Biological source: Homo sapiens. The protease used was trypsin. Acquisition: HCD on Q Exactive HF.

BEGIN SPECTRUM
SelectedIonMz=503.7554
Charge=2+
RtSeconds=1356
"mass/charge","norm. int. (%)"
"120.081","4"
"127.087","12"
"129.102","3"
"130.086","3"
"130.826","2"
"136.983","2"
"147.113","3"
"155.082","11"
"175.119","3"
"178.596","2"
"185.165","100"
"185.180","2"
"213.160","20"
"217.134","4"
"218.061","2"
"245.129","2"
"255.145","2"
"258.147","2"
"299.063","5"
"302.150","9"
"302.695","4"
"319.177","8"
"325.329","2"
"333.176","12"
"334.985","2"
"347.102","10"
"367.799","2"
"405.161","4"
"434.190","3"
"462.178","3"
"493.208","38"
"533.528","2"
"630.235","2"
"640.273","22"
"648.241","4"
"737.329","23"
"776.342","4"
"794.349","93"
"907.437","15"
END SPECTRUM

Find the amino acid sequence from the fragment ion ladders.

In neutral form, the 2+ precursor at m/z 503.7554 has a mass of 1005.496 Da.

y series, read from the C-terminus, starting from water plus a proton (19.018):
y1 147.113: +128.095 = K
y? 333.176: +186.063 = possibly W, or A + D, or E + G
y? 493.208: +160.032 = C(+57.02)
y? 640.273: +147.065 = F
y? 737.329: +97.056 = P
y? 794.349: +57.020 = G
y? 907.437: +113.088 = L/I
From the end of the y ladder to the whole peptide (MH+): 99.07 = V

These singly charged ions give only part of the sequence: VLGPFC(+57.02)[gap 186.063]K. L stands for leucine or isoleucine, which have the same mass.

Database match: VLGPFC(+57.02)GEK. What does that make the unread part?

186.063 = GE (calculated 186.064)
Total: 1005.495 Da calculated, 1005.496 Da from the precursor.

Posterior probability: 99%
Peak assignments: 147.11: y1+, 333.18: y3+, 493.21: y4+, 640.27: y5+, 737.33: y6+, 794.35: y7+, 907.44: y8+, 213.16: b2+, 129.10: y1-H2O+, 130.09: y1-NH3+, 258.15: y2-H2O+, 776.34: y7-H2O+, 185.17: a2+, 127.09: GP-CO internal, 155.08: GP internal, 217.13: PF-CO internal, 218.06: C(+57.02)G internal, 245.13: PF internal, 302.15: GPF internal, 347.10: C(+57.02)GE internal, 405.16: PFC(+57.02) internal, 462.18: GPFC(+57.02) internal, 120.08: imm F